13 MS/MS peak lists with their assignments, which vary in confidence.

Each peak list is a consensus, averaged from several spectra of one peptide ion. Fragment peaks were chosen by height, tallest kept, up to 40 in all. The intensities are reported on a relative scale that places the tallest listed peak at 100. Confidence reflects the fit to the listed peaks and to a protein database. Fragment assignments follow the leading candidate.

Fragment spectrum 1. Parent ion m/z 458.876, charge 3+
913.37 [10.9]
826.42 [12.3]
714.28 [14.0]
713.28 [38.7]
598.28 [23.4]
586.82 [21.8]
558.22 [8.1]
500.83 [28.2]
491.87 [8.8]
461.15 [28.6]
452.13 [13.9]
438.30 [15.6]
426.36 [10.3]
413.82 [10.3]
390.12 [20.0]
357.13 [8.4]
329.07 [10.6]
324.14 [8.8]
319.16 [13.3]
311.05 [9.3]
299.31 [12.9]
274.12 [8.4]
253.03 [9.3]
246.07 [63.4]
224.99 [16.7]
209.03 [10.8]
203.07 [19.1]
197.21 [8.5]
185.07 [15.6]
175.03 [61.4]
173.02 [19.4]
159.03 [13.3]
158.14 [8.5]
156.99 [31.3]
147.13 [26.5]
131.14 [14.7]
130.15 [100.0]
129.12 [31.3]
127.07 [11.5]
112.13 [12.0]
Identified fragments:
y1	147.13
y3	319.16
y4	390.12
y5	461.15
y6	598.28
y7	713.28
y8	826.42
y8^2	413.82
y9	913.37
y10^2	500.83
y11^2	558.22
y12^2	586.82
b2	203.07
y1-H2O	129.12
y10-H2O^2	491.87
b2-H2O	185.07
a2	175.03
y7^2 or b4-H2O	357.13
y7 13C	714.28
Assignment: TTGDSSIDHAAGDK
Confidence in the match: 0.99
Molecular formula: C54H87N17O25; Intensity explained: 49%; Bond coverage: 11 of 13; Residues the ladder does not order: G12-D13

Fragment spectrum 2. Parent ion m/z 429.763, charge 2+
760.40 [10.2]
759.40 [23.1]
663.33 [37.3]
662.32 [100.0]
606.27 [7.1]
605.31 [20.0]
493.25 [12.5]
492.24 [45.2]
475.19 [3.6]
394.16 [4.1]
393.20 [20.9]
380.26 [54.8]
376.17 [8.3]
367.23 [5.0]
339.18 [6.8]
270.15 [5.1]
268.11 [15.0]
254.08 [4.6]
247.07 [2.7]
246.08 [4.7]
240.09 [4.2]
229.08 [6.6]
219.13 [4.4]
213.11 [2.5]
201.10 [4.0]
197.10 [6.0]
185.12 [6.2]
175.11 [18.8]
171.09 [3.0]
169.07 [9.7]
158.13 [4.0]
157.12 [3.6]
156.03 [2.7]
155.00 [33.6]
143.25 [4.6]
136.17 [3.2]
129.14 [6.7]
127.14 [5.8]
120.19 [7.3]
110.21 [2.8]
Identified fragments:
y1	175.11
y2	246.08
y3	393.20
y4	492.24
y5	605.31
y6	662.32
y7	759.40
y7^2	380.26
b2	197.10
b3	254.08
b4	367.23
y1-H2O	157.12
y1-NH3	158.13
y2-NH3	229.08
y3-NH3	376.17
y4-NH3	475.19
a2	169.07
a4	339.18
y3 13C	394.16
y4 13C	493.25
y5 13C	606.27
y6 13C	663.33
y7 13C	760.40
Assignment: VPGIVFAR
Confidence in the match: 0.99
Molecular formula: C41H67N11O9; Intensity explained: 79%; Bond coverage: 7 of 7; Residues the ladder does not order: none

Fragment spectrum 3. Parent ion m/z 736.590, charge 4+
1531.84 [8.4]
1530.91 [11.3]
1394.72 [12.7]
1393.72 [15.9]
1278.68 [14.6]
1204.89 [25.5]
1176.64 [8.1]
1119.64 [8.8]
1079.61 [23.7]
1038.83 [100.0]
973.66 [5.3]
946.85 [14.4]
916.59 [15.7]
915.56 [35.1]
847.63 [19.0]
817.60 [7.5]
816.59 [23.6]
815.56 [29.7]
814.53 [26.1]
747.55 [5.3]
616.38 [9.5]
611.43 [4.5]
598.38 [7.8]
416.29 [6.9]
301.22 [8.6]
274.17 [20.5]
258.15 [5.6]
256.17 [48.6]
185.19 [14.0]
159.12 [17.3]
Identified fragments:
y6	814.53
y7	915.56
y10	1278.68
y11	1393.72
y12	1530.91
y13^2	847.63
y14^3	598.38
y15^2	946.85
y17^2	1038.83
y20^2	1204.89
b3	274.17
y5-NH3	611.43
b3-H2O	256.17
immonium W	159.12
y7 13C	916.59
y11 13C	1394.72
y12 13C	1531.84
Assignment: TATVYGDC(+57.02)PSVVYHDTVYTWSQTHR
Confidence in the match: 0.90
Molecular formula: C130H187N35O42S; Intensity explained: 72%; Bond coverage: 11 of 24; Residues the ladder does not order: T1-T3, V4-Y5, G6-C8, P9-S10, T16-Y18, W20-R25

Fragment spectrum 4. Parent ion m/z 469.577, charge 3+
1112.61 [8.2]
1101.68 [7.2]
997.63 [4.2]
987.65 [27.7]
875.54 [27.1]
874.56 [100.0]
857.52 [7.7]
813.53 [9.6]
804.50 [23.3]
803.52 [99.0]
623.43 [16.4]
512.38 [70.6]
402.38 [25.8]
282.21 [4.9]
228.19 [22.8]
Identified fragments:
y4	512.38
y6	803.52
y6^2	402.38
y7	874.56
y8	987.65
y9	1101.68
y5-NH3	623.43
y7-NH3	857.52
y6 13C	804.50
y7 13C	875.54
Assignment: SAFNLAYQHLSR
Confidence in the match: 0.90
Molecular formula: C63H95N19O18; Intensity explained: 89%; Bond coverage: 5 of 11; Residues the ladder does not order: S1-F3, Y7-Q8, H9-R12

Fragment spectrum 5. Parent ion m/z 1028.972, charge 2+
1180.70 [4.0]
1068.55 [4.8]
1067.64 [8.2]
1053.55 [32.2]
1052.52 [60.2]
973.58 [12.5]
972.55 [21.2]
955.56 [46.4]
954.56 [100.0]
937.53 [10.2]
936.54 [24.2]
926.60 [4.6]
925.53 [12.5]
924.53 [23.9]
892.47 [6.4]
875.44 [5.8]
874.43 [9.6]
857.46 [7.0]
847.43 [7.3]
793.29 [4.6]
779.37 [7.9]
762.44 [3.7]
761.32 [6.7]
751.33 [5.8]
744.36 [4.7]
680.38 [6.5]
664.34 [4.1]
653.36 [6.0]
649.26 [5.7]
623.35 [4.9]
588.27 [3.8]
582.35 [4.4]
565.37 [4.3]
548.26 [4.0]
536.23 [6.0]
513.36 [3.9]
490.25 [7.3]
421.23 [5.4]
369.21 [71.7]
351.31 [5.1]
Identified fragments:
y3	369.21
y4	536.23
y5	623.35
y6	680.38
y10	1052.52
b7	664.34
b8	779.37
b9	892.47
y3-H2O	351.31
y6-H3PO4	582.35
y7-H3PO4	653.36
y9-H3PO4	857.46
y10-H3PO4	954.56
y11-H3PO4	1067.64
y12-H3PO4	1180.70
b8-H2O	761.32
b9-H2O	874.43
b8-H2O 13C	762.44
y10-H3PO4 13C	955.56
y10 13C	1053.55
y11-H3PO4 13C	1068.55
Assignment: VGSTGFDDLIPGFAGSS(+79.97)PPR
Confidence in the match: 0.90
Also possible: VGSTGFDDLIPGFAGS(+79.97)SPPR, probability 0.05
Molecular formula: C88H134N23O32P; Intensity explained: 70%; Bond coverage: 8 of 19; Residues the ladder does not order: V1-D7, P11-A14, P18-R20

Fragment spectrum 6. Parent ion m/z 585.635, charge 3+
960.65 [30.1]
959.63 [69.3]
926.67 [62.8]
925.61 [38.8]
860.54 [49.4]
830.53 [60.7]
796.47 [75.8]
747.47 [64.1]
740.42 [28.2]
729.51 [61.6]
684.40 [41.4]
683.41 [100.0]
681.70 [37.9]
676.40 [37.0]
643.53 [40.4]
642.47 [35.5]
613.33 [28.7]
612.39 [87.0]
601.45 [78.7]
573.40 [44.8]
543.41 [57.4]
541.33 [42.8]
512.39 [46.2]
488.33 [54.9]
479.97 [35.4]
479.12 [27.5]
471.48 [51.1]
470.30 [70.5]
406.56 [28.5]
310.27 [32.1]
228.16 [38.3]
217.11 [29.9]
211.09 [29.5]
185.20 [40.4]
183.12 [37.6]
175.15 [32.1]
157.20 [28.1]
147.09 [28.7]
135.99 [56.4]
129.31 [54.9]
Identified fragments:
y1	147.09
y2	310.27
y3	470.30
y4	541.33
y5	612.39
y6	683.41
y7	796.47
y8	925.61
b4	488.33
b5	601.45
b6	729.51
b7	830.53
b8	959.63
b12^2	643.53
y5 13C	613.33
y6 13C	684.40
b8 13C	960.65
Assignment: RFPSLQTELAAAC(+57.02)YK
Confidence in the match: 0.99
Molecular formula: C78H123N21O23S; Intensity explained: 50%; Bond coverage: 11 of 14; Residues the ladder does not order: R1-S4

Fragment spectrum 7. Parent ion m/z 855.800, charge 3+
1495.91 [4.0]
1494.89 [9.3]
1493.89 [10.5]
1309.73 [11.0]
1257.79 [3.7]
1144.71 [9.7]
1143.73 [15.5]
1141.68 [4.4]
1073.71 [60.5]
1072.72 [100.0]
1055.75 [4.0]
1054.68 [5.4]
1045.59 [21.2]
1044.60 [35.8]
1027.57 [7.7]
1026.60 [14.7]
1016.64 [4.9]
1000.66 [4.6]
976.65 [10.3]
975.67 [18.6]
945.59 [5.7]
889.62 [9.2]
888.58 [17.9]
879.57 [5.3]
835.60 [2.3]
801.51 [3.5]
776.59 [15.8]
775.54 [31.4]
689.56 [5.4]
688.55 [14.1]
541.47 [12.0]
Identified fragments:
y5	541.47
y6	688.55
y7	775.54
y8	888.58
y9	975.67
y10	1072.72
y11	1143.73
b9	1044.60
b10	1141.68
b12	1309.73
b14	1493.89
y10-H2O	1054.68
b8-H2O	879.57
b9-H2O	1026.60
a9	1016.64
y6 13C	689.56
y7 13C	776.59
y8 13C	889.62
y9 13C	976.65
b9-H2O 13C	1027.57
b9 13C	1045.59
y10 13C	1073.71
y11 13C	1144.71
b14 13C	1494.89
Assignment: VGPLYEHTFPPALAPSLSFVGLPR
Confidence in the match: 0.90
Molecular formula: C123H185N29O31; Intensity explained: 94%; Bond coverage: 10 of 23; Residues the ladder does not order: V1-F9, P11-A12, V20-R24

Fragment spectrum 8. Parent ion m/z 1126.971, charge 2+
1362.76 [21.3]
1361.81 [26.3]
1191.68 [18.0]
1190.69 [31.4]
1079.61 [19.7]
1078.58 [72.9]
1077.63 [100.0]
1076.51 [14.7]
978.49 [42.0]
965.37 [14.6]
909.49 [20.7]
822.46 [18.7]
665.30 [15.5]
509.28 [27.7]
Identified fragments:
y7	822.46
y8	909.49
y9	1076.51
b6	665.30
b9	965.37
y9-H3PO4	978.49
y11-H3PO4	1190.69
y13-H3PO4	1361.81
y19^2 or y10-H3PO4	1077.63
y11-H3PO4 13C	1191.68
y13-H3PO4 13C	1362.76
Assignment: VGDYDDEGNIVS(+79.97)SSNIFADR
Confidence in the match: 0.65
Also possible: VGDYDDEGNIVSS(+79.97)SNIFADR, probability 0.15; VGDYDDEGNIVSSS(+79.97)NIFADR, probability 0.10

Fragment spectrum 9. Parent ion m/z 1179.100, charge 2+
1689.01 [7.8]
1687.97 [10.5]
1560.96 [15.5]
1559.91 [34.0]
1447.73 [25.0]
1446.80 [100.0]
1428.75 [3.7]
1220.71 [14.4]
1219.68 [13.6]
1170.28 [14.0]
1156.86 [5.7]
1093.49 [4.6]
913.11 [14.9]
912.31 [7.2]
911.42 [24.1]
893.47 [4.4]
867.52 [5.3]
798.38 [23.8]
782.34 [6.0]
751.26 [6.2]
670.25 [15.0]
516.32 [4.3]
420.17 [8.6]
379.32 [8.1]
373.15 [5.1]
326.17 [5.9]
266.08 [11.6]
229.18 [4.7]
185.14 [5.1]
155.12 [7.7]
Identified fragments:
y6	751.26
y13	1446.80
y14	1559.91
y15	1687.97
y16^2	913.11
b4	420.17
b6	670.25
b7	798.38
b8	911.42
y11-NH3	1219.68
y13-H2O	1428.75
b5-NH3	516.32
b8-H2O	893.47
a10	1093.49
precursor-H2O^2	1170.28
b8 13C	912.31
y13 13C	1447.73
y14 13C	1560.96
y15 13C	1689.01
Assignment: TGNFIHQLPLEIGSVSEISC(+57.02)R
Confidence in the match: 0.90
Molecular formula: C102H165N29O33S; Intensity explained: 81%; Bond coverage: 6 of 20; Residues the ladder does not order: T1-F4, P9-V15, S16-R21

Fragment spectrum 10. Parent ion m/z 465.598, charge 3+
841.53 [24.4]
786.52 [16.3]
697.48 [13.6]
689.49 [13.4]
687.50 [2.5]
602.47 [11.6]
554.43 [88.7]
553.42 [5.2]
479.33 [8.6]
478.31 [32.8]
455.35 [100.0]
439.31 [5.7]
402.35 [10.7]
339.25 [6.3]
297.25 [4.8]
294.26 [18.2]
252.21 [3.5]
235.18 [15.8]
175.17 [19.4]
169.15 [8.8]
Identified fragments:
y4	478.31
y7	841.53
b4	455.35
b5	554.43
y3-H2O	297.25
b3-NH3	339.25
b7-H2O	786.52
y4 13C	479.33
Assignment: RQAVVYSLYAPK
Confidence in the match: 0.90
Molecular formula: C65H103N17O17; Intensity explained: 69%; Bond coverage: 3 of 11; Residues the ladder does not order: R1-V4, Y6-L8, Y9-K12

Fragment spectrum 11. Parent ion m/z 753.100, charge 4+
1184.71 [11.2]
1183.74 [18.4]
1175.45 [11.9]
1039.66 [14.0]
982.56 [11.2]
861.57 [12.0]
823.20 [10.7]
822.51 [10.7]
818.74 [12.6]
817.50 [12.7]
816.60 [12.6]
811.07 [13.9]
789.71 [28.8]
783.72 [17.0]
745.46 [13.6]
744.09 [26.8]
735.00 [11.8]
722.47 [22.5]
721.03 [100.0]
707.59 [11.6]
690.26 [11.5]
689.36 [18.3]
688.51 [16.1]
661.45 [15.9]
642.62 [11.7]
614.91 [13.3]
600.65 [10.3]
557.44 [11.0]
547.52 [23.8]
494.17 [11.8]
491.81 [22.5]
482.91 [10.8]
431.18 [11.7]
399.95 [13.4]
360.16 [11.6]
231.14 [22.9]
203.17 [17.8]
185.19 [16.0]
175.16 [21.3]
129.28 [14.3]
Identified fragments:
y1	175.16
y5	547.52
y6	661.45
y7^2	399.95
y9^2	491.81
y12^2	642.62
y15^2	811.07
y16^2	861.57
y20^2	1039.66
y21^3	722.47
b2	231.14
b3	360.16
b4	431.18
a2	203.17
y9 or y18^2	982.56
Assignment: TEEALVN(+0.98)SSGGNQTHSLGDEPSHNTSLAR
Confidence in the match: 0.50
Also possible: TEEALVNSSGGN(+0.98)QTHSLGDEPSHNTSLAR, probability 0.30; TEEALVNSSGGNQ(+0.98)THSLGDEPSHNTSLAR, probability 0.20

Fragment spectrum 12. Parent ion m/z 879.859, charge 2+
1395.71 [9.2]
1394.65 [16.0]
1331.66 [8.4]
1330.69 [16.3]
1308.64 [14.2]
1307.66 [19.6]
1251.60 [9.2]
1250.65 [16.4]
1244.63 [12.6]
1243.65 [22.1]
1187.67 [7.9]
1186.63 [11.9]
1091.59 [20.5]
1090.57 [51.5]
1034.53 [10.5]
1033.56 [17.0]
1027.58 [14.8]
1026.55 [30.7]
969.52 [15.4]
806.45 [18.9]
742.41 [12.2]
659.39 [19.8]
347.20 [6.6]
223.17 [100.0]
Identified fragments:
y5	659.39
y6	806.45
y9	1033.56
y10	1090.57
y11	1250.65
y12	1307.66
y13	1394.65
b3-H2O	347.20
a2	223.17
y9 13C	1034.53
y10 13C	1091.59
y11 13C	1251.60
y12 13C	1308.64
y13 13C	1395.71
Assignment: SYNSGC(+57.02)GGGLM(+15.99)DYAYK
Confidence in the match: 0.90
Molecular formula: C74H107N19O27S2; Intensity explained: 68%; Bond coverage: 7 of 15; Residues the ladder does not order: S1-N3, G8-L10, D12-K16

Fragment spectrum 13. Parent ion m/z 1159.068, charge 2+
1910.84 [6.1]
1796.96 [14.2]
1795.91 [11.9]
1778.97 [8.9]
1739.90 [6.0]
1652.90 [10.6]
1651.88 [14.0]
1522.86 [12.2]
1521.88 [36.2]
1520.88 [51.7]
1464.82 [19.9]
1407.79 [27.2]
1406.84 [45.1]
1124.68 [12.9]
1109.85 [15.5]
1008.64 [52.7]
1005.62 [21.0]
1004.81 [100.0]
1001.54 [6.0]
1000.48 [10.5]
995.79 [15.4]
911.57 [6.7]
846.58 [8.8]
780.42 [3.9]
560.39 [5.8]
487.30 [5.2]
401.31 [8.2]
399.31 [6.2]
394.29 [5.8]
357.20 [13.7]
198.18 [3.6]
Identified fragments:
y3	401.31
y9	1008.64
y12	1406.84
y14	1520.88
y15	1651.88
y17	1795.91
y18	1910.84
y19^2	1004.81
y21^2	1109.85
b10	911.57
y17-NH3	1778.97
y19-H2O^2	995.79
b8-NH3	780.42
y12 13C	1407.79
y14 13C	1521.88
y15 13C	1652.90
y17 13C	1796.96
Assignment: VPLPDGSMGGPWDYTNAASLIR
Confidence in the match: 0.90
Molecular formula: C103H157N27O32S; Intensity explained: 76%; Bond coverage: 9 of 21; Residues the ladder does not order: P2-L3, G6-S7, P11-D13, Y14-S19, L20-R22

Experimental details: Sample: Zea mays. Ion dissociation was performed by HCD. Expect fragment mass errors of up to 0.5 m/z.